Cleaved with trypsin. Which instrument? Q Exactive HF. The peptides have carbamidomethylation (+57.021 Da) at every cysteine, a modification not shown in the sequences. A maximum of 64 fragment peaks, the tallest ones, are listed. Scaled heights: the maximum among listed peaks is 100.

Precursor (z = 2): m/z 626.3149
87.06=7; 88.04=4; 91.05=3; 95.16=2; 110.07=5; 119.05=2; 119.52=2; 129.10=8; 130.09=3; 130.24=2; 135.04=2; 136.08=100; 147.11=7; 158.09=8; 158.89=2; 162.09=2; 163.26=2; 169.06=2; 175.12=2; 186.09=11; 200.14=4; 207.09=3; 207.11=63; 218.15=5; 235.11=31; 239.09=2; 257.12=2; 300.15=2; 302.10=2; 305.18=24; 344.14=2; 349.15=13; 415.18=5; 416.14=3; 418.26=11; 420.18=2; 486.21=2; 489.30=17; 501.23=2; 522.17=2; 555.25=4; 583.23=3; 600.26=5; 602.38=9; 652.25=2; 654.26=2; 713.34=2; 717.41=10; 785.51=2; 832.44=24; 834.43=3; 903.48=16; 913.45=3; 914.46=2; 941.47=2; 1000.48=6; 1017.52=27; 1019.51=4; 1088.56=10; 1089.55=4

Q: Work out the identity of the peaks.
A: 136.08 = immonium Y | 207.11 = a2 | 235.11 = b2 | 1017.52 = y10 | 305.18 = y3 | 832.44 = y8 | 489.30 = y5 | 903.48 = y9 | 349.15 = b3 | 186.09 = AN internal | 418.26 = y4 | 1088.56 = y11 | 717.41 = y7 | 602.38 = y6 | 158.09 = AN-CO internal | 129.10 = y1-H2O | 147.11 = y1 | 87.06 = immonium N | 1000.48 = y10-NH3 | 415.18 = ADDI internal | 218.15 = y2 | 200.14 = y2-H2O | 88.04 = immonium D | 130.09 = y1-NH3 | 416.14 = NADD internal | 257.12 = ANA internal | 344.14 = DDI internal | 420.18 = b4 | 300.15 = DIA internal | 302.10 = ADD internal

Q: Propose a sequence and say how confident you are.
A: YANADDIAISAK (0.99)

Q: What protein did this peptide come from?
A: Nitroreductase (BATR1942_15900, A0ABN3ZDM7), residues 153 to 164.

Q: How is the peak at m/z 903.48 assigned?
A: The annotation at m/z 903.48 is y9, which stands for the last 9 residues (ADDIAISAK), charge 1+.

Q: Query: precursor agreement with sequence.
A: That is an error of +0.8 ppm, since the calculated m/z is 626.3144.